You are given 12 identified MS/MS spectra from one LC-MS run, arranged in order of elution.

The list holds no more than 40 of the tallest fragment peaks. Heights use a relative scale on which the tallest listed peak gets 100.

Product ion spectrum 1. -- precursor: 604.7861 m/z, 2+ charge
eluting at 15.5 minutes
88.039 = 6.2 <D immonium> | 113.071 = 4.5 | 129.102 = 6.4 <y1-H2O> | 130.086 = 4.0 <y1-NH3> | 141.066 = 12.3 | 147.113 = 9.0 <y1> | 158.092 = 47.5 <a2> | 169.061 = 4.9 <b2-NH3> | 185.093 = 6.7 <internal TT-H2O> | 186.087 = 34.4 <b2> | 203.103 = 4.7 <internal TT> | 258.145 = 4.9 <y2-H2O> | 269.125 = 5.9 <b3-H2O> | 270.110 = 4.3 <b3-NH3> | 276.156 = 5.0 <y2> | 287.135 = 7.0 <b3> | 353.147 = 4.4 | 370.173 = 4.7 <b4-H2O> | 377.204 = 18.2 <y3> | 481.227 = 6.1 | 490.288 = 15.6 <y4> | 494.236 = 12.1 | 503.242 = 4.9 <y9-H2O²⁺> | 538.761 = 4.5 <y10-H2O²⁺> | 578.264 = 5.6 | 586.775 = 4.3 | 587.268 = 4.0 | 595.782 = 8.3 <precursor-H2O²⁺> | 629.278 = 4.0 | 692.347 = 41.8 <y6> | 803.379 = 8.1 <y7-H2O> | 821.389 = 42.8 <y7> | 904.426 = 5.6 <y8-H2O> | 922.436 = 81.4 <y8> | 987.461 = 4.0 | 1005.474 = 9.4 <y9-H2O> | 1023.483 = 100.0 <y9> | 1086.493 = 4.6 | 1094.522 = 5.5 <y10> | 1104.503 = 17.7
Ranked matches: {"NATTESDLTEK": "secure, 99%"}
PTMs: none
Matched intensity: 86%
Bond coverage: 9 of 10

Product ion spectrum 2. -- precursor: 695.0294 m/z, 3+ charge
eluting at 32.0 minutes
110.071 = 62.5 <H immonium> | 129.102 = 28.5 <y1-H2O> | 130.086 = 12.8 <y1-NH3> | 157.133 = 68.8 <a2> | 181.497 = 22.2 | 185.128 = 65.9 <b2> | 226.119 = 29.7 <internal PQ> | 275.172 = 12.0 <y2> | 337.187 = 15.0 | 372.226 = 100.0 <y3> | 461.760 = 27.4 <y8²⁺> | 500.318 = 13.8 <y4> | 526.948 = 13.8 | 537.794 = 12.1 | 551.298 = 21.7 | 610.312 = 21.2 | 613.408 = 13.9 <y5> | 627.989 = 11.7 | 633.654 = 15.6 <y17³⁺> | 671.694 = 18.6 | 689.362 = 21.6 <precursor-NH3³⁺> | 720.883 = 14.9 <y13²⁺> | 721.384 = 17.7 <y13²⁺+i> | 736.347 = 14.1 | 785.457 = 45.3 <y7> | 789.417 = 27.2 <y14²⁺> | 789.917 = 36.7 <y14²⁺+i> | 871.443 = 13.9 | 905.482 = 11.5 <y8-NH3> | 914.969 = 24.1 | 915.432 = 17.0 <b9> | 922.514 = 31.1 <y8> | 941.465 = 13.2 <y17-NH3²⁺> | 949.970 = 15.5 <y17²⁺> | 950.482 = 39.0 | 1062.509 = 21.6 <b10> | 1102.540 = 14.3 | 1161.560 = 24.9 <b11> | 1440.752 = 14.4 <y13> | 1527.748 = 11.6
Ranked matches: {"ALASYHSQGFVHGDLKPQK": "secure, 99%"}
PTMs: none
Matched intensity: 75%
Bond coverage: 11 of 18

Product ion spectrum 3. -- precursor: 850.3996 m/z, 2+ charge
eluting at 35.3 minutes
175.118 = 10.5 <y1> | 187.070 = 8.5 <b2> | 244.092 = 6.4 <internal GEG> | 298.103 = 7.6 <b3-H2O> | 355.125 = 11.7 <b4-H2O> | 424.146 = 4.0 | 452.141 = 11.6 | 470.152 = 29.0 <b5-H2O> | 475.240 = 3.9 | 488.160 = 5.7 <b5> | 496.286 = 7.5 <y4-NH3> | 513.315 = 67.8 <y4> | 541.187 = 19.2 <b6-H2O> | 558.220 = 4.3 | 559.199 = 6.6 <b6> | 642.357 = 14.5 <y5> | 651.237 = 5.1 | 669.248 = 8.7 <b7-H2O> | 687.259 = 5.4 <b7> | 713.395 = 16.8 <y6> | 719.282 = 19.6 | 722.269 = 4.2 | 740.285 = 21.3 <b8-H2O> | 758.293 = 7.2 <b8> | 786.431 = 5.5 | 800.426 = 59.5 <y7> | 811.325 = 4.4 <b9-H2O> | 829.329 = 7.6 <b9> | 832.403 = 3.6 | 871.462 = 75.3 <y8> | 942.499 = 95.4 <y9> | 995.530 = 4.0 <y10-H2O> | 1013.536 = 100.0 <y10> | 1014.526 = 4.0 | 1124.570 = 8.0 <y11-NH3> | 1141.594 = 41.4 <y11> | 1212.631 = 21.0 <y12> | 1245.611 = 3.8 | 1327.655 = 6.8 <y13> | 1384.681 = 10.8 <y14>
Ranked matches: {"EGEGDAQAAASAEPLQR": "secure, 99%"}
PTMs: none
Matched intensity: 91%
Bond coverage: 13 of 16

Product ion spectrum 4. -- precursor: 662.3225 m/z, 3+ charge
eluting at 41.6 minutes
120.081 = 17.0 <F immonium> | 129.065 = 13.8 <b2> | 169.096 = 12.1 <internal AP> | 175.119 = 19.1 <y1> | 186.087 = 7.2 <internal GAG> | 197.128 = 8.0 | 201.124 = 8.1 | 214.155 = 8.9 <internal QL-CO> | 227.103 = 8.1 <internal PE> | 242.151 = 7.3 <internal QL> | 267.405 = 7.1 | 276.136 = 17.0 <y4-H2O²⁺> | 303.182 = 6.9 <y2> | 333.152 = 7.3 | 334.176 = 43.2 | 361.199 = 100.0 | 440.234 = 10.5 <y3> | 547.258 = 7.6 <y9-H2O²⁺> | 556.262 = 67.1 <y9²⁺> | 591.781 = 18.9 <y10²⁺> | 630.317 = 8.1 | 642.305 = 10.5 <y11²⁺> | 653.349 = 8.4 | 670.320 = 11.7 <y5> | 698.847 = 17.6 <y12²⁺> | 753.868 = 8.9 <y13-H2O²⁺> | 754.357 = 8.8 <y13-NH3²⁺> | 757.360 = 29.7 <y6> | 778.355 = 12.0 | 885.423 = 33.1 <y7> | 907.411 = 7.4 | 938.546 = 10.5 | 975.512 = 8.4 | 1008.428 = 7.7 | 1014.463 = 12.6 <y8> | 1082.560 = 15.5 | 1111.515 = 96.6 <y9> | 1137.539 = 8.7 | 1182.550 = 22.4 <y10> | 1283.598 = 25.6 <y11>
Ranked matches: {"AGAGGFQLTAPEQSTEHQR": "secure, 99%"}
PTMs: none
Matched intensity: 66%
Bond coverage: 12 of 18

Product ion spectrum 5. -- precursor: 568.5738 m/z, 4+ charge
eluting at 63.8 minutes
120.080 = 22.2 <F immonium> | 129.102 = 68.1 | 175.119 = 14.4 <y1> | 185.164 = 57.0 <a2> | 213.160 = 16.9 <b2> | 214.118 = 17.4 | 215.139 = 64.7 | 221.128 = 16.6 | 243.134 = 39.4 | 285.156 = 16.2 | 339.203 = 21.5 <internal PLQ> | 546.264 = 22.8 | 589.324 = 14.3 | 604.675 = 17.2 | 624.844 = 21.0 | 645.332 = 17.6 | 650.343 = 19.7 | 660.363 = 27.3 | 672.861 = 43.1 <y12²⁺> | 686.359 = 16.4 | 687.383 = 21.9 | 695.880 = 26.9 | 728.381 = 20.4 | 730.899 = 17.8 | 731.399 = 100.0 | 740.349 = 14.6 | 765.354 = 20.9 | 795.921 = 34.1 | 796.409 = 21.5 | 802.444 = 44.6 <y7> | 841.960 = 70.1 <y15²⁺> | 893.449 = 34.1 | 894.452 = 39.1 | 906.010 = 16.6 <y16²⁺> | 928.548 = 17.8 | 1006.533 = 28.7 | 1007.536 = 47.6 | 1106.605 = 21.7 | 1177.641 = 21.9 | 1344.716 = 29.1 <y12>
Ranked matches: {"VITFKPLQPTSEKGESLIQR": "probable, 90%"}
PTMs: none
Matched intensity: 28%
Bond coverage: 6 of 19

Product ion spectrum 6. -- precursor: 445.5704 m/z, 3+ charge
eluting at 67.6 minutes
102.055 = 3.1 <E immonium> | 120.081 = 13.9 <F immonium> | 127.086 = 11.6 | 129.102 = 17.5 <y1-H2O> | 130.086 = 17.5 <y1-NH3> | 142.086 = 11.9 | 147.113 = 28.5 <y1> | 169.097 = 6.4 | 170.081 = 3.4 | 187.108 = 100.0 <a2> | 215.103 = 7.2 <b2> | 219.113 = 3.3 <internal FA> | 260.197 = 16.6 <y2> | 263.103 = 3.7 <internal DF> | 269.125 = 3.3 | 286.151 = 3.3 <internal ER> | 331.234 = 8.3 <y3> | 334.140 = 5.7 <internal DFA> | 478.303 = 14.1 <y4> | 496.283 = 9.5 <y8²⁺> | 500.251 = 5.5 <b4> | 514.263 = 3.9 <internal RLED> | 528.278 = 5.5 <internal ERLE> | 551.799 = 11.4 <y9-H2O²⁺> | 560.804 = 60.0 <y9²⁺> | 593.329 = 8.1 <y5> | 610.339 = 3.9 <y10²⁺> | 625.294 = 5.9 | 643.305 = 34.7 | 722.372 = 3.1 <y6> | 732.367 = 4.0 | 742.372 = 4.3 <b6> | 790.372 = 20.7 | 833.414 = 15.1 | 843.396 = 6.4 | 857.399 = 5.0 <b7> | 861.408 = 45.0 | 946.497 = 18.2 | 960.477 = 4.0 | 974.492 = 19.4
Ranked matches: {"DVERLEDFALK": "secure, 99%"}
PTMs: none
Matched intensity: 63%
Bond coverage: 10 of 10

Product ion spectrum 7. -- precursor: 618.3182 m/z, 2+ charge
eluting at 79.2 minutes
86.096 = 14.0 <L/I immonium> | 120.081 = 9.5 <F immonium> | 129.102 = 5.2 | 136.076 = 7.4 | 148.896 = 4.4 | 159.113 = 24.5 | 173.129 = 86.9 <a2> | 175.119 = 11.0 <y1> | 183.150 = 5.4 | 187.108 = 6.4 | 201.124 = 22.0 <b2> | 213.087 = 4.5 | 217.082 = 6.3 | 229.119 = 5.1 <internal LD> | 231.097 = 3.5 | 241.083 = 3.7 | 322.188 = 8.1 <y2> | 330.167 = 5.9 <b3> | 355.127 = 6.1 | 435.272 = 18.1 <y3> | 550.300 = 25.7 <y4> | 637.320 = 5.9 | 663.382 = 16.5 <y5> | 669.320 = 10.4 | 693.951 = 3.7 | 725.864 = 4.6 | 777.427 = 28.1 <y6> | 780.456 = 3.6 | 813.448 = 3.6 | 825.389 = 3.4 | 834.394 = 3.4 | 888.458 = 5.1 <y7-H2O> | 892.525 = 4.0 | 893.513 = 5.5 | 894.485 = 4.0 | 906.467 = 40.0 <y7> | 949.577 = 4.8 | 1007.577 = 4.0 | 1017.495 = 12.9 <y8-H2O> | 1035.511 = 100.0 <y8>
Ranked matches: {"SIEENLDLFR": "secure, 99%"}
PTMs: none
Matched intensity: 75%
Bond coverage: 8 of 9

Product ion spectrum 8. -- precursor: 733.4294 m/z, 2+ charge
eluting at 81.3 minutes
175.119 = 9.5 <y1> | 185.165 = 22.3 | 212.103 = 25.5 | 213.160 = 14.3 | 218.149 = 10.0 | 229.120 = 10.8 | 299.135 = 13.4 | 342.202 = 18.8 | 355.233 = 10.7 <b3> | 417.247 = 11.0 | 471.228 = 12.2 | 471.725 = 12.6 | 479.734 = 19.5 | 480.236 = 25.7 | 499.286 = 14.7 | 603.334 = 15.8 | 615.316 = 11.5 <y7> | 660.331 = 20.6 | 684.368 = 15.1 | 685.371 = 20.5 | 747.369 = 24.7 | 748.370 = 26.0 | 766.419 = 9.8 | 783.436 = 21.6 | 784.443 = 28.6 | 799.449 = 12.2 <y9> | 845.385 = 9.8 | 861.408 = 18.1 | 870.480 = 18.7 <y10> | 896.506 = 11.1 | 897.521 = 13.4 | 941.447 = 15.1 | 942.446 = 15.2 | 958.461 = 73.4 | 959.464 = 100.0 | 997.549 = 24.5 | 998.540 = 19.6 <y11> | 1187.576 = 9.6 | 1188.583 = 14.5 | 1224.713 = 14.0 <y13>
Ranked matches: {"QLLLQALAGGTGPAR": "probable, 90%"}
PTMs: none
Matched intensity: 12%
Bond coverage: 7 of 14

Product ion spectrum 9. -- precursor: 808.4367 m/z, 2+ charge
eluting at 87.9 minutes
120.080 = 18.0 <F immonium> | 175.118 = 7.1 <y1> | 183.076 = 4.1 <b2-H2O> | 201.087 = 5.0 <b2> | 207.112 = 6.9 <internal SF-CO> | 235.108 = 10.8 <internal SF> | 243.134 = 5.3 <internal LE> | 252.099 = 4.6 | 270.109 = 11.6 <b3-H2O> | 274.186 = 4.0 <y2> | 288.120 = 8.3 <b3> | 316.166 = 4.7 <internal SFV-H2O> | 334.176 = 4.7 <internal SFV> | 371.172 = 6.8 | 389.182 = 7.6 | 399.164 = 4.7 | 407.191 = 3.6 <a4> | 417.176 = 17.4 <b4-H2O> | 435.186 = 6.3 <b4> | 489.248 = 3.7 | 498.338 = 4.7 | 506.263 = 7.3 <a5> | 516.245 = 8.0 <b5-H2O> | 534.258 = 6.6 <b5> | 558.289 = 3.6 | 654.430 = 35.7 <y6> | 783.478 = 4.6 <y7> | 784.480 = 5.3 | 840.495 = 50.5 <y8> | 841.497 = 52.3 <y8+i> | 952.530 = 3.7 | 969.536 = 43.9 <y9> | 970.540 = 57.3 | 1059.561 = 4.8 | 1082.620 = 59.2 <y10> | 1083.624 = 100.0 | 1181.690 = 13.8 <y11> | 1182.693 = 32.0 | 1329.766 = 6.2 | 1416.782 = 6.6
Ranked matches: {"EASFVLEGEPLAVVR": "secure, 99%"}
PTMs: none
Matched intensity: 61%
Bond coverage: 10 of 14

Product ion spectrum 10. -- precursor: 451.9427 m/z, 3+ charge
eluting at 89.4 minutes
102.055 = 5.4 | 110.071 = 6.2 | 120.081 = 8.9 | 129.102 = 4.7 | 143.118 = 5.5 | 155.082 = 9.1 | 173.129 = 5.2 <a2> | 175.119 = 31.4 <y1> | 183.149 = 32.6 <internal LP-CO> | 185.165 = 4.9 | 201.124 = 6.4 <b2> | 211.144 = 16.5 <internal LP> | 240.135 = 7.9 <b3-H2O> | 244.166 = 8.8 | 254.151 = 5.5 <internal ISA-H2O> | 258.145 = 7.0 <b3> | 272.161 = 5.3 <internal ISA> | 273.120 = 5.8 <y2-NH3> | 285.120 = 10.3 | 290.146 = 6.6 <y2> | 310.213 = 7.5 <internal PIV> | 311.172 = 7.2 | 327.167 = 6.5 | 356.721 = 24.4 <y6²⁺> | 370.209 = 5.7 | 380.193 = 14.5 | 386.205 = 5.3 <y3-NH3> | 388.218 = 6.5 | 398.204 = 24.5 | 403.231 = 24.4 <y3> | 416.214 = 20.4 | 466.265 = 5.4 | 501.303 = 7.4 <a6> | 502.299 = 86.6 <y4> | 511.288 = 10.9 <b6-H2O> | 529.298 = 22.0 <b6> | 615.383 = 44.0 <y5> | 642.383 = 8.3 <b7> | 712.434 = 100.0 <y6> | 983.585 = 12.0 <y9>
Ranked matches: {"ISGISALPIVLDR": "secure, 99%"}
PTMs: none
Matched intensity: 76%
Bond coverage: 10 of 12

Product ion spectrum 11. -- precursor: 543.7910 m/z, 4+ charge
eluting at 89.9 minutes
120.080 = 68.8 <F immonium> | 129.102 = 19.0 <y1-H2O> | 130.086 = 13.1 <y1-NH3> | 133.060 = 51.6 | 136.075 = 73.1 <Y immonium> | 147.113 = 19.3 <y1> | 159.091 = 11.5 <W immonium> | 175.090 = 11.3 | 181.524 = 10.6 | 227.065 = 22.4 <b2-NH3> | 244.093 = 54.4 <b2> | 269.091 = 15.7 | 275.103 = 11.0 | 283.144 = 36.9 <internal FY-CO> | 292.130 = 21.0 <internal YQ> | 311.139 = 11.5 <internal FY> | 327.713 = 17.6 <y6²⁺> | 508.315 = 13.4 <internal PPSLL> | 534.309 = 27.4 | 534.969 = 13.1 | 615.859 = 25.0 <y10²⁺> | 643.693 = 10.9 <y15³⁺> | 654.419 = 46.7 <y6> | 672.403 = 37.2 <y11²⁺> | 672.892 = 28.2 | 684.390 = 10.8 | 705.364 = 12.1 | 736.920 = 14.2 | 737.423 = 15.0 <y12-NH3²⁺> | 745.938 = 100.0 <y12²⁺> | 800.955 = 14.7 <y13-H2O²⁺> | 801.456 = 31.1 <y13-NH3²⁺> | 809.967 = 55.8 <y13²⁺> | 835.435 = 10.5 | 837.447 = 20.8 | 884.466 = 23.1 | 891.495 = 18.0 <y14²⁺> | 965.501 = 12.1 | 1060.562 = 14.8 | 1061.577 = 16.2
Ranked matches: {"DQFYQFLWRPHPPSLLK": "secure, 99%"}
PTMs: none
Matched intensity: 71%
Bond coverage: 8 of 16

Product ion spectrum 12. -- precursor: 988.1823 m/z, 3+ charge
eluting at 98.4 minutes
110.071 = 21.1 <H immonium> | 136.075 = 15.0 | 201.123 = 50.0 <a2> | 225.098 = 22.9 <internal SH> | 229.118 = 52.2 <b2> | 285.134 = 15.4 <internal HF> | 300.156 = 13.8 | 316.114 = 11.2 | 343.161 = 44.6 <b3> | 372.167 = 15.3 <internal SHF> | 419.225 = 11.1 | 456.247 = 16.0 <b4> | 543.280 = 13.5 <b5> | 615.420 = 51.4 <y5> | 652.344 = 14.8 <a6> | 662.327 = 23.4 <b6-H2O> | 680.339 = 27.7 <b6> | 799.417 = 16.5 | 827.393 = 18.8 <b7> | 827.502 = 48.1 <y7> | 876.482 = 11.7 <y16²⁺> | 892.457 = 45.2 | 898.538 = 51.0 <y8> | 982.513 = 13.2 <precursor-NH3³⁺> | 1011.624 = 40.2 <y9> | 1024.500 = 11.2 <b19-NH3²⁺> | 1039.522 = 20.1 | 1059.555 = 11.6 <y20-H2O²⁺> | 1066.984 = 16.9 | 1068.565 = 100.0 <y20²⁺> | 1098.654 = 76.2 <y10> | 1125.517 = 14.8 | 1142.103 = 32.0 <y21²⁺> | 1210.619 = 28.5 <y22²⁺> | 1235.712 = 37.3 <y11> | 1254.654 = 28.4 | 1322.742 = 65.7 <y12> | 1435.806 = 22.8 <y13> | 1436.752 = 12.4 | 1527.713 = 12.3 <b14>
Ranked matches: {"DLNISHFPTADTSQISHSLAPDILTLR": "secure, 99%"}
PTMs: none
Matched intensity: 82%
Bond coverage: 15 of 26

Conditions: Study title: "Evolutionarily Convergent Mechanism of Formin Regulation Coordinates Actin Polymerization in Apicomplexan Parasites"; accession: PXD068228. Organism(s): Toxoplasma gondii ME49. Recorded for this sample: strain: ME49; extract: in-gel tryptic digest. The proteins had been digested by trypsin. The peptides were measured on Orbitrap Eclipse.